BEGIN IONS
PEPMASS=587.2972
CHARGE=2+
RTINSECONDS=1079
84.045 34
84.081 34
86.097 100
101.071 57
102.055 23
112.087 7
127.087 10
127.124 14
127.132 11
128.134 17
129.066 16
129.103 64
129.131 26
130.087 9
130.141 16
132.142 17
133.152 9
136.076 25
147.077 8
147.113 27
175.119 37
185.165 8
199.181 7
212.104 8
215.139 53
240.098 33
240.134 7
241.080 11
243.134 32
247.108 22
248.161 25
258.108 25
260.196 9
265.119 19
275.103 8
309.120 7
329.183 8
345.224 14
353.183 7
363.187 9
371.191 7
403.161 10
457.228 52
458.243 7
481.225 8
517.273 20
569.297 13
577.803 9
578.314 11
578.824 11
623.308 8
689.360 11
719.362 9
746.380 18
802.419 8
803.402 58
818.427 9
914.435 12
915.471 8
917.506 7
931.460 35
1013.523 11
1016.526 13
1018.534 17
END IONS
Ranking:
- LEQGGTAD(+57.02)GLR: 0.75
Fragment ions:
ion	m/z
Imm-E-H2O	84.05
Imm-L/I	86.10
Imm-Q	101.07
Imm-E	102.06
Imm-R-NH3	112.09
y1	175.12
a2	215.14
b2	243.13
y3	345.22
b3-H2O	353.18
b3	371.19
y9-H2O++	457.23
y4	517.27
y6	689.36
y7	746.38
y8	803.40
y9-NH3	914.44
y9	931.46

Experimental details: This one is from Homo sapiens. The sample: treatment: bait: biotinylated LINC00955 RNA probe. Proteolysis: trypsin. Instrument: Q Exactive HF, HCD.